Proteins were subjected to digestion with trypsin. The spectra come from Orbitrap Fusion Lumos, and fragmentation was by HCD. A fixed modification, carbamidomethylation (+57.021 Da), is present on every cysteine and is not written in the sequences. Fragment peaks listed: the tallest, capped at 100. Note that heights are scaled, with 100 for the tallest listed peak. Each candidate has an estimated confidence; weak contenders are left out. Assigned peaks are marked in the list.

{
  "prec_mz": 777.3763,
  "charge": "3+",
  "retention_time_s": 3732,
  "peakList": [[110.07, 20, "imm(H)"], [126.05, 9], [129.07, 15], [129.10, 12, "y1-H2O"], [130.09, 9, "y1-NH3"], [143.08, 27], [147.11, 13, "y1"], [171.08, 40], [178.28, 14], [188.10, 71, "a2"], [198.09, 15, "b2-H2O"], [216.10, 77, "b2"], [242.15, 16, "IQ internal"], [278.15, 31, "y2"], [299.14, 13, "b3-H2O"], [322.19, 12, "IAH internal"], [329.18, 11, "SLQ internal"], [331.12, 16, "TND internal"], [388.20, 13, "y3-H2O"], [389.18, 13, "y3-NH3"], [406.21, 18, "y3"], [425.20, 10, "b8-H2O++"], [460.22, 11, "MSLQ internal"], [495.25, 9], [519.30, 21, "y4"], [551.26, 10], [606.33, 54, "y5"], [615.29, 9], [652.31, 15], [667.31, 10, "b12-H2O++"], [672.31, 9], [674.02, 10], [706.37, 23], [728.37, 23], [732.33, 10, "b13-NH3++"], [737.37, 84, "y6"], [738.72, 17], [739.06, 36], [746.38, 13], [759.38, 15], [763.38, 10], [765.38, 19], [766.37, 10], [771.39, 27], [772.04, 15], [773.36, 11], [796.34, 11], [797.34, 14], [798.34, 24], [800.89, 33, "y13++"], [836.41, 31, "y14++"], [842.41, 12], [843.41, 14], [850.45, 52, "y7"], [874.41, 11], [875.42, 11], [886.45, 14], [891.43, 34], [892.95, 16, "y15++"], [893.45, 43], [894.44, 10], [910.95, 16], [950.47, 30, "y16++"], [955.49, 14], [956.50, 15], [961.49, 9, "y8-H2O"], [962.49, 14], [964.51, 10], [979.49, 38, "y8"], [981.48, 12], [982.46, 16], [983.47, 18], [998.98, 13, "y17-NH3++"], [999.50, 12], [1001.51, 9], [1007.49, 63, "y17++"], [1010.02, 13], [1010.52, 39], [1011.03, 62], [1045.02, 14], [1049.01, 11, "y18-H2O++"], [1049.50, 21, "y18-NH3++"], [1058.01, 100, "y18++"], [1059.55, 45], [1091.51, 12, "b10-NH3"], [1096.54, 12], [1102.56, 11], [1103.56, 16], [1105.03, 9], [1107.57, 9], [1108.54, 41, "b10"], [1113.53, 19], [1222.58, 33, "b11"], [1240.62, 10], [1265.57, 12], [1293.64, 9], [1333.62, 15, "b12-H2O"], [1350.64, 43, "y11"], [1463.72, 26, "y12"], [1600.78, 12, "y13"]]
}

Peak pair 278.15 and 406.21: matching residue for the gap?
The peaks are 128.06 apart, matching glutamine (Q) with residue mass 128.06.

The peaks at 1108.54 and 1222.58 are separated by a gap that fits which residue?
The observed gap, 114.04, agrees with the residue mass of asparagine (N), 114.04.

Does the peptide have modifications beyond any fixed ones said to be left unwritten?
None to report.

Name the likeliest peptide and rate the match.
NTTNDIAHIQNEEIMSLQMK - near certain

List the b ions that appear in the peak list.
b2, b10 and b11.